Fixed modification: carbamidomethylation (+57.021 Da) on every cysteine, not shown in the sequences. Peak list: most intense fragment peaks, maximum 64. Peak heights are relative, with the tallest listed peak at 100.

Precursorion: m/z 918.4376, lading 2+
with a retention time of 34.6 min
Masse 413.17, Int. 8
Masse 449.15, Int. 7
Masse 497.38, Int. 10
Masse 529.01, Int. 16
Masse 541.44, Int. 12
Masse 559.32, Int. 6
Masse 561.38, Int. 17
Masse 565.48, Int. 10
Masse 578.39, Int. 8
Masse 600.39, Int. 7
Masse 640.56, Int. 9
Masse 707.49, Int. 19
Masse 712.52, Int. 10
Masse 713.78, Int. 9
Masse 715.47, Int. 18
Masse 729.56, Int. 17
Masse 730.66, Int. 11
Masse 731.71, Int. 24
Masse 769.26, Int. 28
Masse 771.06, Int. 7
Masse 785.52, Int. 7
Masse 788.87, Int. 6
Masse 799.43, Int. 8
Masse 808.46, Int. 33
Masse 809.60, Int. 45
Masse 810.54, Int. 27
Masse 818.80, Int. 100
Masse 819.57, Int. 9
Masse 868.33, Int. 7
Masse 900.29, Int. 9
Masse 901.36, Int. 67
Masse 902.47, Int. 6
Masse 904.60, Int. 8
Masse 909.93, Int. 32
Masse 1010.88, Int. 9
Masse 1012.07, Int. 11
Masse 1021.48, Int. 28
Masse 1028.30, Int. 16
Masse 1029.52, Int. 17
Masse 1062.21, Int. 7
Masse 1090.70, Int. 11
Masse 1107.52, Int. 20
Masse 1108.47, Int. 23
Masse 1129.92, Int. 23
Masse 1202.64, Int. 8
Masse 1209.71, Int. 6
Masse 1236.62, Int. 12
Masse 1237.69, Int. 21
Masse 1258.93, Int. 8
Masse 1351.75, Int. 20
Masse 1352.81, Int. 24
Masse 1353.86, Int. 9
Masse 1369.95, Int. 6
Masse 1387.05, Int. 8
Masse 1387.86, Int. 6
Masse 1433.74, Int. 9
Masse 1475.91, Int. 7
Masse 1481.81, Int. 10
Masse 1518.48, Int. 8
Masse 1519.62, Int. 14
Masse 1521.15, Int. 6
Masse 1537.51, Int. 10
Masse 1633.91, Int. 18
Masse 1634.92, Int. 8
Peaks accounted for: 449.15 is y4 | 578.39 is y5 | 707.49 is y6 | 808.46 is y7 | 1107.52 is y10 | 1236.62 is y11 | 1351.75 is y12 | 769.26 is y14^2+ | 818.80 is y15^2+ | 600.39 is b6 | 729.56 is b7 | 1129.92 is b11 | 565.48 is b11^2+ | 1258.93 is b12 | 561.38 is y5-17 | 904.60 is y8-17 | 1090.70 is y10-17 | 809.60 is y15-18^2+ | 712.52 is b7-17 | 799.43 is b8-17 | 1369.95 is b13-18 | 909.93 is parent-18^2+
Peptide candidates:
  AEVGKDESVITEEMNGK (prob. 99%)
Error: -0.7 ppm | Bond coverage: 9 of 16 | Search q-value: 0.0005 | Protein match: Band 4.1-like protein 2 (Epb41l2, O70318) | Organism: Mus musculus | Observed mass: 1834.861 Da | Order not fixed by the main ion series: A1-E2, G4-K5, S8-I10, M14-K17

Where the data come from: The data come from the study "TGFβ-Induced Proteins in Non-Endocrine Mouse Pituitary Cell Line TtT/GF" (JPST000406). Sample: Mus musculus. Conditions of this sample: strain: TtT/GF; material: cultured cells; silac mix: vehicle (light) and TGFβ (heavy); fraction: fraction 2. The proteins were cleaved with trypsin. These spectra were measured on LTQ Orbitrap. Fragment tolerance: 0.5 m/z.